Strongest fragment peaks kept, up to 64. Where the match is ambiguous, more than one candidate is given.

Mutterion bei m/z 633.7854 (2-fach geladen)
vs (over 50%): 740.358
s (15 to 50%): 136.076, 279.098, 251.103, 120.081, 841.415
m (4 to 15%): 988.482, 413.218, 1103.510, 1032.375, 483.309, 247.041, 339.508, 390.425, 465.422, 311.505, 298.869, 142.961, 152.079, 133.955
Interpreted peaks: 413.218 y3+; 740.358 y6+; 841.415 y7+; 988.482 y8+; 1103.510 y9+; 279.098 b2+; 251.103 a2+; 120.081 immonium F; 136.076 immonium Y
ID: YDFTPTEHEK
How sure: firm
Alternative assignments: none in contention
Modified residues: none
Chemical formula: C57H79N13O20
Calculated mass: 1265.5564 Da
Intensity explained: 80%
Cleavages seen: 5 of 9
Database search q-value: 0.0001
Protein match: Lariat debranching enzyme isoform X1 (LOC113501358, A0A7E5WC40)
Protein's organism: Trichoplusia ni
Residues whose order the peaks leave open: P5-E7, H8-K10

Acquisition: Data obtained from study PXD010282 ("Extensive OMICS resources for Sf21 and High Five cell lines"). Species listed for the study: Spodoptera frugiperda and Trichoplusia ni. Conditions of this sample: strain: High Five; material: cells; extract: tryptic peptides, high pH reversed-phase prefractionated; method: MaxQuant Andromeda peak list, HCD FTMS. The enzyme used for digestion was trypsin. Peaks come from MaxQuant's processed lists, in which most multiply charged fragments are given as 1+.